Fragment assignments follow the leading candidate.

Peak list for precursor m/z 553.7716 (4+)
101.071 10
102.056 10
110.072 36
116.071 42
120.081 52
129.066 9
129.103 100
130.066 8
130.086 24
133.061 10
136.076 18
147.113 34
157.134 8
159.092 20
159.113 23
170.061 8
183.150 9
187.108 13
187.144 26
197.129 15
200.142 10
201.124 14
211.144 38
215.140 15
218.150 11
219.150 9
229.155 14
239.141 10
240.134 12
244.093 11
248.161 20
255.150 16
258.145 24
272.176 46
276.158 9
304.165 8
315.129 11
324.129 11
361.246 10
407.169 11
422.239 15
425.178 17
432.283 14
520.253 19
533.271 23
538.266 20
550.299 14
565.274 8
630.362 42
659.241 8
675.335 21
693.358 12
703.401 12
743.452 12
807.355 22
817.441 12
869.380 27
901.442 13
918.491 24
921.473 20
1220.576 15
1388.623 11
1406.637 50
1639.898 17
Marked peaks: Imm-Q at 101.07, Imm-E at 102.06, Imm-H at 110.07, Imm-F at 120.08, y1-H2O at 129.10, y1-NH3 at 130.09, Imm-Y at 136.08, y1 at 147.11, y2-NH3 at 258.15, b3 at 324.13, b4-H2O at 407.17, y3 at 422.24, b4 at 425.18, b5-H2O at 520.25, y4-NH3 at 533.27, b5 at 538.27, y4 at 550.30, y5 at 693.36, y7 at 921.47, b11 at 1220.58, b13-H2O at 1388.62, b13 at 1406.64
Top hit: GEHTLPIYGHDADIE(+14.02)QFQK, high, 90%
Molecular formula: C99H146N26O32 | Mass error: -1.1 ppm | Matched intensity: 44% | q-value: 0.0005 | From protein: Probable metallo-hydrolase YhfI (yhfI, O07607) | Order not fixed by the main ion series: G1-H3, P6-D11, F17-Q18

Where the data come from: Origin (species): Bacillus subtilis subsp. subtilis str. 168. Conditions of this sample: strain: 168. The peptides come from proteins digested with trypsin. Spectra were acquired on Q Exactive.